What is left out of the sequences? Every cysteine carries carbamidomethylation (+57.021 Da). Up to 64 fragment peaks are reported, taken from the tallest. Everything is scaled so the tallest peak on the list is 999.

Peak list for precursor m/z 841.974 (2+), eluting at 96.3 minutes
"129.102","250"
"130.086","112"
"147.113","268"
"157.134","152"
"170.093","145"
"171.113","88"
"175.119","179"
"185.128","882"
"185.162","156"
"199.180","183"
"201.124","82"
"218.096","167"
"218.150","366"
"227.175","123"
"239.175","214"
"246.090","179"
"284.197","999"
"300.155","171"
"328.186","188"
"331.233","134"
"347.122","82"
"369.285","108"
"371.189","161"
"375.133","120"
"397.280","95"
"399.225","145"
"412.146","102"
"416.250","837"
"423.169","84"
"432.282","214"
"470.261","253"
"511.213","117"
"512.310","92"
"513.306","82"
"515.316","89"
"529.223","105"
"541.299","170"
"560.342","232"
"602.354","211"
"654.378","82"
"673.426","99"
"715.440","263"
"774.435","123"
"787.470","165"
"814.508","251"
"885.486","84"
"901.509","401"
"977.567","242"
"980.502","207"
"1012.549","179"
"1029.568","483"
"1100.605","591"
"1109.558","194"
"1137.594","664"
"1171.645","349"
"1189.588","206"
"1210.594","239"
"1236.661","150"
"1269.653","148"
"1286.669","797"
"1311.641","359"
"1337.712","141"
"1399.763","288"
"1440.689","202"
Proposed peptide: LAVIDAAQNNIQTLAK (99%)
Backbone bonds with an ion: 14 of 15
Explained peaks: 147.11 = y1+; 218.15 = y2+; 331.23 = y3+; 432.28 = y4+; 560.34 = y5+; 673.43 = y6+; 787.47 = y7+; 901.51 = y8+; 1029.57 = y9+; 1100.61 = y10+; 1171.65 = y11+; 1286.67 = y12+; 1399.76 = y13+; 185.13 = b2+; 284.20 = b3+; 397.28 = b4+; 512.31 = b5+; 654.38 = b7+; 129.10 = y1-H2O+; 130.09 = y1-NH3+; 201.12 = y2-NH3+; 1012.55 = y9-NH3+; 1269.65 = y12-NH3+; 157.13 = a2+; 369.29 = a4+; 171.11 = internal AV; 300.16 = internal IDA; 328.19 = internal VID; 399.23 = internal AVID

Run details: Proteins were proteolysed with trypsin. Fragment spectra were generated by HCD and measured on Orbitrap Exploris 480.